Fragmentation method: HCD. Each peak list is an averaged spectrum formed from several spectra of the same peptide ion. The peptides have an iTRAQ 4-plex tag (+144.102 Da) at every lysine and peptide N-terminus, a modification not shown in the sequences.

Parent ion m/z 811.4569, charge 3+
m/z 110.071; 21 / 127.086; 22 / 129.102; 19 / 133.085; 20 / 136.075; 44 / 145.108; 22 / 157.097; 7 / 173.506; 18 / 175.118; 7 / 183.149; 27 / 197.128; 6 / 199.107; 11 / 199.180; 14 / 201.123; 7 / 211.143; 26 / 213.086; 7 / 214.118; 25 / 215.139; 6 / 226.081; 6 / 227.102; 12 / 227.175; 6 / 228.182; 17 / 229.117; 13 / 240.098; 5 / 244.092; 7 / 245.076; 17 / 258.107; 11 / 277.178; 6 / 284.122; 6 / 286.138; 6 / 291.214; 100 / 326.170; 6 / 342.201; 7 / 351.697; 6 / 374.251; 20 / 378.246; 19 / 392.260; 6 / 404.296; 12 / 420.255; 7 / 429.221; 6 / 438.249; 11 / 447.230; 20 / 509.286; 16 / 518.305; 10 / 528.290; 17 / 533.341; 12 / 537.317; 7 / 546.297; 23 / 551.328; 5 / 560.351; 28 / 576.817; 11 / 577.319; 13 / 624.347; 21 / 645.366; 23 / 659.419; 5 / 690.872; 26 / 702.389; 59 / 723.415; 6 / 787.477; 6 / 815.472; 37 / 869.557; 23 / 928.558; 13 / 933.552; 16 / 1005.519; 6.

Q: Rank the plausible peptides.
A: TNSVVGILLDEVDPLVSVM[Oxidation]K
Assignment confidence: very high, 99%

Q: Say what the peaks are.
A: 291.214 y1 +K, 438.249 y2 +M[Oxidation], 537.317 y3 +V, 624.347 y4 +S, 723.415 y5 +V, 933.552 y7 +PL, 447.230 b3 +TNS, 546.297 b4 +V, 645.366 b5 +V, 702.389 b6 +G, 815.472 b7 +I, 928.558 b8 +L, 374.251 y2-CH4SO, 560.351 y4-CH4SO, 659.419 y5-CH4SO, 869.557 y7-CH4SO, 429.221 b3-H2O, 528.290 b4-H2O, 518.305 a4, 787.477 a7, 326.170 DPL internal, 342.201 LLD internal, 145.108 tag ion

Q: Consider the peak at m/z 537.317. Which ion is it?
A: m/z 537.317 is assigned as y3, that is, the last 3 residues (VMK), charge 1+.